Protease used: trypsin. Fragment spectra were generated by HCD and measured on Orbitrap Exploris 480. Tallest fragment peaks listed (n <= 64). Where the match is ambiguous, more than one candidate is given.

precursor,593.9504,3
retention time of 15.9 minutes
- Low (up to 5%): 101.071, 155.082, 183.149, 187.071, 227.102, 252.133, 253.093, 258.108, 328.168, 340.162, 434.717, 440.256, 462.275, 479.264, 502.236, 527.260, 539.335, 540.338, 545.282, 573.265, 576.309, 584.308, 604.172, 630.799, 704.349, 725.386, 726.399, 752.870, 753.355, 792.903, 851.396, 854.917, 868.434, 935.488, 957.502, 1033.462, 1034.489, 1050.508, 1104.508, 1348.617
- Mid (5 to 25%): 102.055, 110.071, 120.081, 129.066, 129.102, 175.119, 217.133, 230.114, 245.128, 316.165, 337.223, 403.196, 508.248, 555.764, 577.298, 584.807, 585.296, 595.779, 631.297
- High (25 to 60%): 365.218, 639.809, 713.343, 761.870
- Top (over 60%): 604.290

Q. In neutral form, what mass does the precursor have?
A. That works out to 1778.829 Da: (m/z − 1.00728) × 3.

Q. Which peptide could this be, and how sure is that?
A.
* AGEPFAPGANPMHGRDR - very strong, 99%

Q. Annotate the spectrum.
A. a_2 101.07; imm. E 102.06; imm. H 110.07; imm. F 120.08; b_2 129.07; internal-PG 155.08; y_1 175.12; internal-GE 187.07; internal-PF-CO 217.13; internal-EP 227.10; a_3 230.11; internal-PF 245.13; b_3 258.11; internal-PFA 316.17; internal-PGAN 340.16; y_7++ 434.72; y_14+++ 508.25; y_10++ 555.76; b_6 573.27; y_11-NH3++ 595.78; y_11++ 604.29; y_12-H2O++ 630.80; y_12-NH3++ 631.30; y_12++ 639.81; y_13++ 713.34; y_14-H2O++ 752.87; y_6-H2O 753.36; y_14++ 761.87; y_7-NH3 851.40